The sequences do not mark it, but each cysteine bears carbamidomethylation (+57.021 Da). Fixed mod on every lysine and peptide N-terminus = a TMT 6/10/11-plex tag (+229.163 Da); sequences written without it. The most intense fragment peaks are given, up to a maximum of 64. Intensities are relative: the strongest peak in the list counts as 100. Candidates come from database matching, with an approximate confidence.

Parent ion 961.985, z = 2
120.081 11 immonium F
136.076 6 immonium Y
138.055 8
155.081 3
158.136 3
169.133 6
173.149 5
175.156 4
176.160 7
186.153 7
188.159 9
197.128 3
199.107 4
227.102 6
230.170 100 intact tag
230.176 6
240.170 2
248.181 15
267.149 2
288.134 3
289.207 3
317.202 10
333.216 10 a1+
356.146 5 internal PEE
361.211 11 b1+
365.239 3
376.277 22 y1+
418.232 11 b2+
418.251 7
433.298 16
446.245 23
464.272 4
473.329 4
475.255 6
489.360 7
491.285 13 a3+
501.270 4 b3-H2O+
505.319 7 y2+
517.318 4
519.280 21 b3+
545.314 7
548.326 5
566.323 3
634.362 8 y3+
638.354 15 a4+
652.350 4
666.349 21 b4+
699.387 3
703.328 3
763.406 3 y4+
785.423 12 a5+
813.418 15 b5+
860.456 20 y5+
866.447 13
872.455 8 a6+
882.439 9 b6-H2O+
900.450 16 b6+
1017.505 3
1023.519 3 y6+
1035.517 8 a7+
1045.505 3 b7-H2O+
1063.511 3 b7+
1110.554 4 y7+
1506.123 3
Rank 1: MGTFFSYPEEEK, probability 99%
Calculated monoisotopic mass: 1921.9537 Da
Bond coverage: 11 of 11
Protein: SAM and SH3 domain containing 1 (Sash1, A0A8I6GLI1)

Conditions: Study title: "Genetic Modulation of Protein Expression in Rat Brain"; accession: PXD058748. Sample origin: Rattus norvegicus. Conditions of this sample: material: whole brain. Proteolytic enzyme: trypsin. These are HCD spectra acquired on Orbitrap Fusion.